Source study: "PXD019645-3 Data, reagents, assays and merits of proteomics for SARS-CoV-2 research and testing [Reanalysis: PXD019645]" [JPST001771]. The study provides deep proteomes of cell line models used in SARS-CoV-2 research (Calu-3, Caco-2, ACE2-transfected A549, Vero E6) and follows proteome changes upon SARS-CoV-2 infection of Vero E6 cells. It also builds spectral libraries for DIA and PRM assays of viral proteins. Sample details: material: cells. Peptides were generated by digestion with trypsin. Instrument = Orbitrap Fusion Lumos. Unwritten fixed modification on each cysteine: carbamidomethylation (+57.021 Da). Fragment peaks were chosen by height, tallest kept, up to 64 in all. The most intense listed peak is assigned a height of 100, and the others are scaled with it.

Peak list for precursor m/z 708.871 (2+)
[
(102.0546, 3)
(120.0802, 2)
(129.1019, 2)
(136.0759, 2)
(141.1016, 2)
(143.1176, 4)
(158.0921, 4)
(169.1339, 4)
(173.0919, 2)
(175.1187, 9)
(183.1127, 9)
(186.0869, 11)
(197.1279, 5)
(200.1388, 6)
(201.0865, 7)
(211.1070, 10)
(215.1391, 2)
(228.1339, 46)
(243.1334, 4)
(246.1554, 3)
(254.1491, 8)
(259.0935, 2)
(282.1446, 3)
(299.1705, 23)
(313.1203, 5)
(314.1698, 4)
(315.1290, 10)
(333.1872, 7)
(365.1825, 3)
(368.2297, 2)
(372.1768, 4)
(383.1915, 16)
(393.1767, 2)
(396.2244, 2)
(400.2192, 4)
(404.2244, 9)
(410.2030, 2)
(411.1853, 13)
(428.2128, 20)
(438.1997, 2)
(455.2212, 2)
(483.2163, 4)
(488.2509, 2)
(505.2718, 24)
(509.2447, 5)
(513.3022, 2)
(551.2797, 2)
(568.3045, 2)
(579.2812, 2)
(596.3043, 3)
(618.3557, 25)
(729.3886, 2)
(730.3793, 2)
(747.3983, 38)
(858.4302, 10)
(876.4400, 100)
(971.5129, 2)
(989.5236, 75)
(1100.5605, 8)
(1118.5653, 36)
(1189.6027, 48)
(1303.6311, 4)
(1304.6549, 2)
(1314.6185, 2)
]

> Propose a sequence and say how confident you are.
LNAEIEELTASAR
Confidence: 0.99
Runners-up: none close

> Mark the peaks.
876.44 (y8); 989.52 (y9); 1189.60 (y11); 228.13 (b2); 747.40 (y7); 1118.57 (y10); 618.36 (y6); 505.27 (y5); 299.17 (b3); 428.21 (b4); 411.19 (b4-NH3); 186.09 (int. NA); 211.11 (b2-NH3); 858.43 (y8-H2O); 315.13 (int. NAE); 175.12 (y1); 404.22 (y4); 1100.56 (y10-H2O); 333.19 (y3); 201.09 (int. AE); 200.14 (a2); 197.13 (int. LT-H2O); 400.22 (a4); 314.17 (int. AEI); 372.18 (int. EIE); 158.09 (y1-NH3); 243.13 (int. EI); 102.05 (imm. E); 282.14 (b3-NH3); 246.16 (y2); 215.14 (int. LT); 173.09 (int. TA); 729.39 (y7-H2O); 410.20 (b4-H2O); 971.51 (y9-H2O); 259.09 (int. EE)

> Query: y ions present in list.
y1, y2, y3, y4, y5, y6, y7, y8, y9, y10 and y11.

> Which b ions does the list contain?
b2, b3 and b4.

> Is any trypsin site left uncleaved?
None present.

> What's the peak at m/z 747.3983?
The identity of the m/z 747.3983 peak is y7: the last 7 residues (ELTASAR), charge 1+.